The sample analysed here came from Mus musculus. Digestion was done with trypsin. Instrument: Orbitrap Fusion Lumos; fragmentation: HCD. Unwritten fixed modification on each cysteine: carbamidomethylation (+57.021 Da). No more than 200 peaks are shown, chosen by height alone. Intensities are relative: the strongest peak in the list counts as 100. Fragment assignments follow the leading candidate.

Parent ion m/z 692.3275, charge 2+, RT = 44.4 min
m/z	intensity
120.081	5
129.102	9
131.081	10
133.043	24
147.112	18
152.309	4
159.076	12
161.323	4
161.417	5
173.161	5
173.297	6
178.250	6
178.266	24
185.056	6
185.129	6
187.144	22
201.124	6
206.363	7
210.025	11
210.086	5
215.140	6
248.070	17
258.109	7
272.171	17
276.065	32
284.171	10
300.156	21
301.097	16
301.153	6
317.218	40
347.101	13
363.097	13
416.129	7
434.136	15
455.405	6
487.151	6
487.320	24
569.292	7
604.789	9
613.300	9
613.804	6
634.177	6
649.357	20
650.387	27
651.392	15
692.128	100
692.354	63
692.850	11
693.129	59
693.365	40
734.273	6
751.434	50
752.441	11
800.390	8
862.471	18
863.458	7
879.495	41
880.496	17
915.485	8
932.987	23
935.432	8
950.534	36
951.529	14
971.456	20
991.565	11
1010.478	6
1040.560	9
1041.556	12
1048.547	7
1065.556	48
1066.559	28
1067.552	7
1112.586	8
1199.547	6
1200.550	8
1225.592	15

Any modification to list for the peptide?
Modifications to report: none.

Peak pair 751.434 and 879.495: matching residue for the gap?
A difference of 128.061 is observed; it matches glutamine (Q), residue mass 128.059.

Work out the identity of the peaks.
y1-H2O = 129.102; a2 = 131.081; immonium C(cam) = 133.043; y1 = 147.112; b2 = 159.076; int. SC = 248.070; int. CD = 276.065; b3-H2O = 301.097; int. AQT = 301.153; y3 = 317.218; int. CDA = 347.101; int. SCD = 363.097; b4-H2O = 416.129; b4 = 434.136; y5 = 487.320; y11-NH3^2 = 604.789; y11^2 = 613.300; y11^2 13C = 613.804; y6 = 650.387; y6 13C = 651.392; b7 = 734.273; y7 = 751.434; y7 13C = 752.441; y8-NH3 = 862.471; y8 = 879.495; y8 13C = 880.496; y9 = 950.534; y9 13C = 951.529; y10-NH3 = 1048.547; y10 = 1065.556; y10 13C = 1066.559; y11 = 1225.592

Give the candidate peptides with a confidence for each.
ASCDAQTYGIGLK, 90%